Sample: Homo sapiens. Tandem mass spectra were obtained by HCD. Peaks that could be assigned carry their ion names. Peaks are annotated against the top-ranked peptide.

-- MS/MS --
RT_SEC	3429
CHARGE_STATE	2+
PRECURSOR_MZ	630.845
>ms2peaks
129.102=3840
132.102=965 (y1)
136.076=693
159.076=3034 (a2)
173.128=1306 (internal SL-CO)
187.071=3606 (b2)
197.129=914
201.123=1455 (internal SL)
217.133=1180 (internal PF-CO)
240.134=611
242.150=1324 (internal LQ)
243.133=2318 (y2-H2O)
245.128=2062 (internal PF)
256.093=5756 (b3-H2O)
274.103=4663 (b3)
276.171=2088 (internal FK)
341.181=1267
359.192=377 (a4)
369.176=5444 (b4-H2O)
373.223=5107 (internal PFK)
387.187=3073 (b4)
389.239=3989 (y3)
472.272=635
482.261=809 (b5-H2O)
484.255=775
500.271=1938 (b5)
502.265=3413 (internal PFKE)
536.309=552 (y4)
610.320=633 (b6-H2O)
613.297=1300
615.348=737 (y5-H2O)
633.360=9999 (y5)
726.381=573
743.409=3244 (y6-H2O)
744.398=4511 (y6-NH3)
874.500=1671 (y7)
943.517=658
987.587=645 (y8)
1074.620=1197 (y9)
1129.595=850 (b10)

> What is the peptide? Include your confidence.
DASLLQPFKEL (high)

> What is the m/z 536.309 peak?
That's y4 at m/z 536.309, in other words the last 4 residues (FKEL), charge 1+.

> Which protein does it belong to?
NAD kinase (NADK, O95544), residues 115 to 125.